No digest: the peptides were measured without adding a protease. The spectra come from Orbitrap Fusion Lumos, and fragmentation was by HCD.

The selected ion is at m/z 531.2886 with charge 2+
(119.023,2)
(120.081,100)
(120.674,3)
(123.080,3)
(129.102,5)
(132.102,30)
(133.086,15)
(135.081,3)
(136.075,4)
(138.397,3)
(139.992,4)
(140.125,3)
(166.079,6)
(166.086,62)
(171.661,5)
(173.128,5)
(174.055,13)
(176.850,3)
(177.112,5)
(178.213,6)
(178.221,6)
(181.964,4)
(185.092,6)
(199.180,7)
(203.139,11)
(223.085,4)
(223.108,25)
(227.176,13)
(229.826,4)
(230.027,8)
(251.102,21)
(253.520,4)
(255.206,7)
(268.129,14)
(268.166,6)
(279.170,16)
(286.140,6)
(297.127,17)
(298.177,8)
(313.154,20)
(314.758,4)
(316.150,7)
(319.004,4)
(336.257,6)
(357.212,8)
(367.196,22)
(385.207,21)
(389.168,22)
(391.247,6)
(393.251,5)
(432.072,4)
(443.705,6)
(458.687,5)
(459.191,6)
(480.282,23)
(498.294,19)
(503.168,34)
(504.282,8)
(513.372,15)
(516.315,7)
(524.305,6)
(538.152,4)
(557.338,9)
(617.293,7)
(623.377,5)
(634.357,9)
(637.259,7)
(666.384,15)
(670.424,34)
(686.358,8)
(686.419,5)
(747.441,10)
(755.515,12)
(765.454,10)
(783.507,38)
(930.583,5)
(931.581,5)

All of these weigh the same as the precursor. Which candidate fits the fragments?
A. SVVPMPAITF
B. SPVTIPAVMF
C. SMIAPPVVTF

Select B (SPVTIPAVMF). Compare the matched b and y ions: 1 for A, 7 for B and 1 for C.

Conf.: almost certain, 98%
Assignments: 120.081 [imm. F], 166.086 [y1], 185.092 [b2], 268.166 [internal PAV], 297.127 [y2], 298.177 [internal PVT], 357.212 [a4], 367.196 [b4-18], 385.207 [b4], 480.282 [b5-18], 498.294 [b5], 666.384 [b7], 747.441 [b8-18], 765.454 [b8]